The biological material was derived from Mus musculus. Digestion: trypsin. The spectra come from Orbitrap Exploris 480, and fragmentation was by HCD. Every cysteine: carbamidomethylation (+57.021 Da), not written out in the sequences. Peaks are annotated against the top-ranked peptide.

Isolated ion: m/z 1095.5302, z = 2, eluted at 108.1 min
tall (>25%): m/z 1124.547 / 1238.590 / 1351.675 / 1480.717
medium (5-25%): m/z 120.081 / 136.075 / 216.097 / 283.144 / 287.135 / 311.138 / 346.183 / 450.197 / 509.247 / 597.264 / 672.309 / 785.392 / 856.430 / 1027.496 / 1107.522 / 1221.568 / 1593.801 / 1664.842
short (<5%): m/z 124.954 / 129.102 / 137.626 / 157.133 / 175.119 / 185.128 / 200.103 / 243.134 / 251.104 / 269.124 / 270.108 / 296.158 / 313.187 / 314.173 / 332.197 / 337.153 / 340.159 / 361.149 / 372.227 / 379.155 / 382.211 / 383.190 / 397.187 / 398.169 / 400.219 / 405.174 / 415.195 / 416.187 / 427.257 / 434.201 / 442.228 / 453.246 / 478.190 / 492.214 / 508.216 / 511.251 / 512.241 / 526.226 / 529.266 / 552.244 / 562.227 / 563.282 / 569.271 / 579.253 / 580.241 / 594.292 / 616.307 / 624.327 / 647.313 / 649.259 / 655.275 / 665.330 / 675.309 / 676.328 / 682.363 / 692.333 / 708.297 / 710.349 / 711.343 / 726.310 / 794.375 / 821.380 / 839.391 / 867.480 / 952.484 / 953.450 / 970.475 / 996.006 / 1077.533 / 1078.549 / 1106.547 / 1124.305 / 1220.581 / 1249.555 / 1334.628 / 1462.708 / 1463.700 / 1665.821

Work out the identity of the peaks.
175.119 -> y1+, 346.183 -> y3+, 509.247 -> y4+, 672.309 -> y5+, 785.392 -> y6+, 856.430 -> y7+, 970.475 -> y8+, 1027.496 -> y9+, 1124.547 -> y10+, 1238.590 -> y11+, 1351.675 -> y12+, 1480.717 -> y13+, 1593.801 -> y14+, 1664.842 -> y15+, 311.138 -> b2+, 398.169 -> b3+, 526.226 -> b4+, 597.264 -> b5+, 710.349 -> b6+, 839.391 -> b7+, 952.484 -> b8+, 1334.628 -> b12+, 492.214 -> y4-NH3+, 953.450 -> y8-NH3+, 1107.522 -> y10-NH3+, 1221.568 -> y11-NH3+, 1462.708 -> y13-H2O+, 1463.700 -> y13-NH3+, 508.216 -> b4-H2O+, 579.253 -> b5-H2O+, 580.241 -> b5-NH3+, 692.333 -> b6-H2O+, 821.380 -> b7-H2O+, 283.144 -> a2+, 569.271 -> a5+, 157.133 -> AI-CO internal, 185.128 -> AI internal, 200.103 -> QA internal, 216.097 -> SQ internal, 243.134 -> IE internal, 251.104 -> YS internal, 269.124 -> NPG internal, 287.135 -> SQA internal, 296.158 -> AIE-H2O internal, 313.187 -> QAI internal, 314.173 -> AIE internal, 340.159 -> PGNA internal, 382.211 -> LNPG internal, 400.219 -> SQAI internal, 427.257 -> AIEL internal, 442.228 -> QAIE internal, 450.197 -> YSQA internal, 453.246 -> PGNAI internal, 511.251 -> AIYY internal, 616.307 -> PGNAIY internal, 120.081 -> immonium F, 136.075 -> immonium Y

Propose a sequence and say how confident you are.
FYSQAIELNPGNAIYYGNR
Probability: 0.99